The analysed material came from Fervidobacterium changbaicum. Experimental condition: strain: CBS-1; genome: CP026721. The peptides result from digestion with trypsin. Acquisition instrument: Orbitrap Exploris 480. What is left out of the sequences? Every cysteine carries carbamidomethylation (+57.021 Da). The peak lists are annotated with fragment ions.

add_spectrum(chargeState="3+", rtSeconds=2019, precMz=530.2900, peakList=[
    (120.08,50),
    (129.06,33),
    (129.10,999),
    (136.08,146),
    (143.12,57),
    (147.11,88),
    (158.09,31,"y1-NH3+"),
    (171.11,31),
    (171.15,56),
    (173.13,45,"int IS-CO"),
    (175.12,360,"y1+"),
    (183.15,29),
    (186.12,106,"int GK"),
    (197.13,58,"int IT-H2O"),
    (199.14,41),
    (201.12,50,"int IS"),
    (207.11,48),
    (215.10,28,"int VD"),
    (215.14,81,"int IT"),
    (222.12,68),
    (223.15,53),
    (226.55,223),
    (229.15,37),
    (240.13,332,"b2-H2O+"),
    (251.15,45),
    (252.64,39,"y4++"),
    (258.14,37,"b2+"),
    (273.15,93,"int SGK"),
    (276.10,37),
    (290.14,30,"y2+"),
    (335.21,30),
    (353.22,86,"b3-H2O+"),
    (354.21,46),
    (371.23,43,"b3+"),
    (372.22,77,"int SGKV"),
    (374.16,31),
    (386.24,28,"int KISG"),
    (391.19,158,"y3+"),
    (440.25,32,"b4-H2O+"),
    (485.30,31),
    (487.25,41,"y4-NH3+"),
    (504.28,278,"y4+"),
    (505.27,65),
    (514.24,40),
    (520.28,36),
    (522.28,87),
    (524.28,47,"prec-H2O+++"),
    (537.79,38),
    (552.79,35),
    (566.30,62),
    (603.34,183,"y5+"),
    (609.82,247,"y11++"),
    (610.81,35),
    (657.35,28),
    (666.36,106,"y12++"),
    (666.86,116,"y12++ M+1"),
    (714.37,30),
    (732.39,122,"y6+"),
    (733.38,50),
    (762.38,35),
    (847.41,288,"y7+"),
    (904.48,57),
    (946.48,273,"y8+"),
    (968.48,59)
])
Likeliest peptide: EKISGKVDEVITDR
Chance of being right: 0.99
Calculated monoisotopic mass: 1587.8468 Da
Mass error: +0.9 ppm
Matched intensity: 55%
Bond coverage: 10 of 13
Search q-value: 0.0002
Protein's organism: Fervidobacterium changbaicum
Order taken from the database: E1-K2, S4-K6